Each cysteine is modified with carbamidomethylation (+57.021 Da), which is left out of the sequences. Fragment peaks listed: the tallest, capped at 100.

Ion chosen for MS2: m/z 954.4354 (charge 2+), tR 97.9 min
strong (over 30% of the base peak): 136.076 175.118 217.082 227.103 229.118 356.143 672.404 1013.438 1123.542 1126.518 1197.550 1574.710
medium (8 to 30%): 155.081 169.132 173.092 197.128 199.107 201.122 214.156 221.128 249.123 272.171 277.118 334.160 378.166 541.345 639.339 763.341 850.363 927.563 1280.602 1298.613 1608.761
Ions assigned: 334.160 y3 +SEV | 763.341 b6 | 850.363 b7 +S | 1013.438 b8 +Y | 1126.518 b9 +L | 1197.550 b10 +A | 1298.613 b11 +T | 1574.710 b13 +FE | 229.118 y2-H2O | 1280.602 b11-H2O | 155.081 internal-AT-H2O | 173.092 internal-AT | 217.082 internal-ES | 221.128 internal-TF-CO | 249.123 internal-TF | 277.118 internal-FE | 378.166 internal-TFE | 136.076 imm Y
Interpretation: QRDEYASYLATFESEV [90%]
PTMs: none
Formula: C84H122N20O31
Precursor error: -1.2 ppm
Intensity explained: 63%
Cleavages seen: 7 of 15
Residues whose order the peaks leave open: Q1-A6, F12-E13, S14-V16

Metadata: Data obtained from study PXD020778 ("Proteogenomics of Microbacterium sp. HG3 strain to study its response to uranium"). The sample was obtained from Microbacterium sp. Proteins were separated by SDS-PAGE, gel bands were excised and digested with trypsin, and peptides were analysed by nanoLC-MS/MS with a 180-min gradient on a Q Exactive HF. Sample conditions: strain: HG3. Digested with trypsin. Instrument of acquisition: Q Exactive HF.